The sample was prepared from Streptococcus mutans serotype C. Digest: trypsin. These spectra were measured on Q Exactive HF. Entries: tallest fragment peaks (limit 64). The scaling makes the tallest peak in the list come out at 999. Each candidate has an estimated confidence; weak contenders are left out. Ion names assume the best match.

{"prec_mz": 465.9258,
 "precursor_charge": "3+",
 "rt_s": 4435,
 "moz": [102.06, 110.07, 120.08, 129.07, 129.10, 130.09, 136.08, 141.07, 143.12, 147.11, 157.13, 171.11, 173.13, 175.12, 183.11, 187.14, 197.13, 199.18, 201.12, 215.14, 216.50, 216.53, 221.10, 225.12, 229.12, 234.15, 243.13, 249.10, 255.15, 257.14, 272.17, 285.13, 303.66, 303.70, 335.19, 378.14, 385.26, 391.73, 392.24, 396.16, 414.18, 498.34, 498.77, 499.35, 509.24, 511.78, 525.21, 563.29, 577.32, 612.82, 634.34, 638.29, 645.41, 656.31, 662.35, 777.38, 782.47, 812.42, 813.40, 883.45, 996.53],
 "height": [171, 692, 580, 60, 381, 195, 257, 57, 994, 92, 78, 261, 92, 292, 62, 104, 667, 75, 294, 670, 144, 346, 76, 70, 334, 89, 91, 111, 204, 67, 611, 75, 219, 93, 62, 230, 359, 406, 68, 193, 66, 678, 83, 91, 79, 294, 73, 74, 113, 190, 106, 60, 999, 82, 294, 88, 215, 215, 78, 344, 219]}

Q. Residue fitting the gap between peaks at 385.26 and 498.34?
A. The distance between the peaks is 113.08, which fits the residue mass of leucine or isoleucine (L/I), 113.08.

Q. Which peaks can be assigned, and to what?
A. a1 = 102.06; immonium H = 110.07; immonium F = 120.08; y1 = 175.12; a2 = 215.14; b2-H2O = 225.12; b2 = 243.13; y2-NH3 = 255.15; int HF-CO = 257.14; y2 = 272.17; int HF = 285.13; y3 = 385.26; y6^2 = 391.73; int EHF = 414.18; y4 = 498.34; y8-H2O^2 = 511.78; y9^2 = 577.32; y5 = 645.41; y6 = 782.47

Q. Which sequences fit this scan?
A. ELLEEHFLIPR
Assignment confidence: 99%

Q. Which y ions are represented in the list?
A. y1, y2, y3, y4, y5, y6 and y9.

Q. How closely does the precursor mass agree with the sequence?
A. Error in ppm: -0.2 (calculated m/z 465.9259).

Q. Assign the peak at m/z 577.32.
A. You are looking at y9^2 at m/z 577.32, which corresponds to the last 9 residues (LEEHFLIPR), charge 2+.

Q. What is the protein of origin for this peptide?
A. Pseudouridine synthase (IGS65_008875, A0AAX1K1Z7), residues 18 to 28.